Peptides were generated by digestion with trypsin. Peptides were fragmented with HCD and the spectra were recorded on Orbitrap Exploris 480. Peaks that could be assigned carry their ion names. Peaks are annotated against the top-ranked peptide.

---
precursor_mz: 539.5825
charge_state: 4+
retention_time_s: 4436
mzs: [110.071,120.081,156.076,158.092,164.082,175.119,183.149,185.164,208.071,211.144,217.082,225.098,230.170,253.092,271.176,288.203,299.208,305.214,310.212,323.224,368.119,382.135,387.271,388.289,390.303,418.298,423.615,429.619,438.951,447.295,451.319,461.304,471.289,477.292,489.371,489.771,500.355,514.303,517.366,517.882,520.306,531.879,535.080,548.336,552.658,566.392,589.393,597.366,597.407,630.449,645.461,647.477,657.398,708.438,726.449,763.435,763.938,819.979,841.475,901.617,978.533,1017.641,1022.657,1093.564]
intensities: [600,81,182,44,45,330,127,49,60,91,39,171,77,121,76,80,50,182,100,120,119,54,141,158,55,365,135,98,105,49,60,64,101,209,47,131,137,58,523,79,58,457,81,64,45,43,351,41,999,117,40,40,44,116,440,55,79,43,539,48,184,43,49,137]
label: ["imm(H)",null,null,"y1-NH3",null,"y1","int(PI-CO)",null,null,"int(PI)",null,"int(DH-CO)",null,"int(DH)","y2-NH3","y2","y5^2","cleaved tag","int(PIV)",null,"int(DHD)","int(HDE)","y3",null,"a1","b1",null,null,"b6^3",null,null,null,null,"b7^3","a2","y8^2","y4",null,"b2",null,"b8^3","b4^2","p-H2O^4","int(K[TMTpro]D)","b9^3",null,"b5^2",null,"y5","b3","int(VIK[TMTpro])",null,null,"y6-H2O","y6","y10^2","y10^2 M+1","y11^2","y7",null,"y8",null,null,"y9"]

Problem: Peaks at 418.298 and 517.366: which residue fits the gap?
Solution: Difference 99.068, in line with valine (V) (residue mass 99.068).

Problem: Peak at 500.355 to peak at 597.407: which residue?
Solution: With a residue mass of 97.053, proline (P) matches the gap of 97.052.

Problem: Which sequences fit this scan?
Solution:
1) [TMTpro]-LVIK[TMTpro]DHDEPIVLR, probability 99%

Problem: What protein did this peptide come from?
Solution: Cell migration-inducing and hyaluronan-binding protein (CEMIP, Q8WUJ3), residues 83 to 95.

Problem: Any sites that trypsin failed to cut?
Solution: Uncut after K4; total 1.

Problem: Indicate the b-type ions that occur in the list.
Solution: b1, b2, b3, b4, b5, b6, b7, b8 and b9.

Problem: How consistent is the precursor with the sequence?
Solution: Error -0.6 ppm vs. calculated m/z 539.5828.